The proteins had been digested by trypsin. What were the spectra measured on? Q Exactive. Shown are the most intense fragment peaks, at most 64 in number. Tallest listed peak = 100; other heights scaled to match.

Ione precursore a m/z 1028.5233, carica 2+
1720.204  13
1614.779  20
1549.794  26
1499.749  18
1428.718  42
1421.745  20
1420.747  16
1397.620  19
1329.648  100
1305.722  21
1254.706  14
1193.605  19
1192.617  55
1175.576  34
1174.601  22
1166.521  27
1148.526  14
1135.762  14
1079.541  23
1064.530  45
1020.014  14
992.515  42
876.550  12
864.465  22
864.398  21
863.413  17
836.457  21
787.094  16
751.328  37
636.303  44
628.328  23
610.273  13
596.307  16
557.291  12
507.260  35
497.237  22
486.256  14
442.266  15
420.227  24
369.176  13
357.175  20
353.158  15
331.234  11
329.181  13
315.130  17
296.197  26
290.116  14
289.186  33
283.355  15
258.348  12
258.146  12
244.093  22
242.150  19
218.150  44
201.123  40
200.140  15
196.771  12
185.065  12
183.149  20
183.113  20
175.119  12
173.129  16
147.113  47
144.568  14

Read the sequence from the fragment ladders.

The neutral mass calculated from the precursor m/z 1028.5233 and charge 2+ is 2055.032 Da.

y fragments, read from the C-terminus, starting with one water and one proton (19.018):
y1 147.113: +128.095 = K
y2 218.150: +71.037 = A
y3 289.186: +71.036 = A
y4 420.227: +131.041 = M
y5 507.260: +87.033 = S
y6 636.303: +129.043 = E
y7 751.328: +115.025 = D
y? 1064.530: +313.202 = a stretch that the mass alone does not identify
y? 1329.648: +265.118 = possibly H + Q (order not shown)
y? 1428.718: +99.070 = V
y? 1499.749: +71.031 = A
y? 1614.779: +115.030 = D
The gap from the last y ion to the whole peptide (MH+) is 441.26, which corresponds to a stretch that the mass alone does not identify

b ladder as read from the N-terminus, with a proton (1.007) as the base:
b2 201.123: +200.116 = possibly L/I + S, or T + V (order not shown)
b4 442.266: +241.143 = possibly L/I + Q (order not shown)
b5 557.291: +115.025 = D
b6 628.328: +71.037 = A
b8 864.465: +236.137 = possibly H + V (order not shown)
b9 992.515: +128.050 = Q
b10 1079.541: +87.026 = S
b11 1192.617: +113.076 = L/I
b13 1420.747: +228.130 = possibly D + L/I, or E + V (order not shown)
b14 1549.794: +129.047 = E

Joining the ladders at b 864.465 and y 1329.648: 137.07 = H
Joining the ladders at b 1192.617 and y 751.328: 113.10 = L/I

So far the sequence reads [200.116][241.143]DAVHQSLLDESMAAK, with masses in place of the unread parts. L is written for L/I.

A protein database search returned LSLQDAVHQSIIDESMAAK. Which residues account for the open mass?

200.116 Da is LS, whose residues add up to 200.116.
241.143 Da is LQ, whose residues add up to 241.143.
Peptide mass: 2055.031 Da (calculated).

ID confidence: 99%
Peak assignments: 147.113 [y(1)], 173.129 [a(2)], 183.113 [b(2)-H2O], 200.140 [y(2)-H2O], 201.123 [b(2)], 218.150 [y(2)], 242.150 [int LQ], 244.093 [int QD], 289.186 [y(3)], 290.116 [int SMA], 296.197 [b(3)-H2O], 315.130 [int QDA], 329.181 [int SLQ], 353.158 [int HQS], 357.175 [int LQD], 420.227 [y(4)], 442.266 [b(4)], 507.260 [y(5)], 557.291 [b(5)], 628.328 [b(6)], 636.303 [y(6)], 751.328 [y(7)], 836.457 [a(8)], 863.413 [y(16)-NH3++], 864.465 [b(8)], 992.515 [b(9)], 1020.014 [precursor-NH3++], 1064.530 [y(10)], 1079.541 [b(10)], 1192.617 [b(11)], 1305.722 [b(12)], 1329.648 [y(12)], 1420.747 [b(13)], 1421.745 [b(13) 13C], 1428.718 [y(13)], 1499.749 [y(14)], 1549.794 [b(14)], 1614.779 [y(15)]